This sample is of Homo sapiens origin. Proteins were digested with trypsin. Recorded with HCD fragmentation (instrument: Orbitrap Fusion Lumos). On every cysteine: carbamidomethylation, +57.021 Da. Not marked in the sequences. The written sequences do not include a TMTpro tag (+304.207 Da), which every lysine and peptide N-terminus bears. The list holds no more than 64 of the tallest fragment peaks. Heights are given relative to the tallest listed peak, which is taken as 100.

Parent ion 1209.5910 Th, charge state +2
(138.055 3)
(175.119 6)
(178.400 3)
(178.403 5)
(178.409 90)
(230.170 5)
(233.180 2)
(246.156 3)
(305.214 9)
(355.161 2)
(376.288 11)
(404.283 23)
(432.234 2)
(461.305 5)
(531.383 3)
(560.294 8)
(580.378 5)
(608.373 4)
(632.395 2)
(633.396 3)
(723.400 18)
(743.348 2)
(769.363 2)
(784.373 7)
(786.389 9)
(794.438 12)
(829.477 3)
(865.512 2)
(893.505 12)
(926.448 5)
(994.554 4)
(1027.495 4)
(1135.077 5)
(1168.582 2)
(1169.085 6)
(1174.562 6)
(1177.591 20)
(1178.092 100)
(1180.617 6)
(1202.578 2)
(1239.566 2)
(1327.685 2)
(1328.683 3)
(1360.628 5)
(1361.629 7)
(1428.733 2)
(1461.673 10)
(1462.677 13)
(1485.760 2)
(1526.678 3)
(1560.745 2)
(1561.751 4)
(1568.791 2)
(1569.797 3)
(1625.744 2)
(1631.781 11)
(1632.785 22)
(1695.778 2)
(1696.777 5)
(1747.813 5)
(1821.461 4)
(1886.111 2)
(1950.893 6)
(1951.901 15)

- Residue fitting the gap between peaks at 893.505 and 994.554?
  Peak-to-peak difference 101.049; matches threonine (T), residue mass 101.048.

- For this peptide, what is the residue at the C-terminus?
  Residue: arginine (R).

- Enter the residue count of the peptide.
  Peptide length = 19 residues.

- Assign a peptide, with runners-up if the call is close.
  VGFDAVTGEFTGM[Oxidation]PEQWAR
Probability correct: 0.99

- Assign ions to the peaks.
  404.283: b1
1632.785: b13
1177.591: p-64^2
723.400: b4
1462.677: y13-64 iso1
893.505: b6
794.438: b5
1631.781: y15-64
376.288: a1
1461.673: y13-64
786.389: y6
305.214: cleaved tag
560.294: y4
1361.629: y12-64 iso1
175.119: y1
1180.617: b9
1174.562: y10-64
1950.893: y18-64
461.305: b2
926.448: y8-64
580.378: a3
1360.628: y12-64
608.373: b3
1561.751: y14-64 iso1
1027.495: y9-64
994.554: b7
1569.797: b13-64 iso1
246.156: y2
1328.683: b10 iso1
1428.733: b11
1485.760: b12
432.234: y3
1560.745: y14-64
1327.685: b10
1695.778: y15
355.161: PEQ internal
865.512: a6
769.363: y6-17
1568.791: b13-64

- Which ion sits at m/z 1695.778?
  The ion at m/z 1695.778 is y15, corresponding to the last 15 residues (AVTGEFTGMPEQWAR), charge 1+.

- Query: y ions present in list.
  y1, y2, y3, y4, y6 and y15.

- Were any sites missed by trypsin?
  Missed sites: 0.

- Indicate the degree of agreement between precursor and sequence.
  Expected m/z 1209.5896; deviation +1.2 ppm.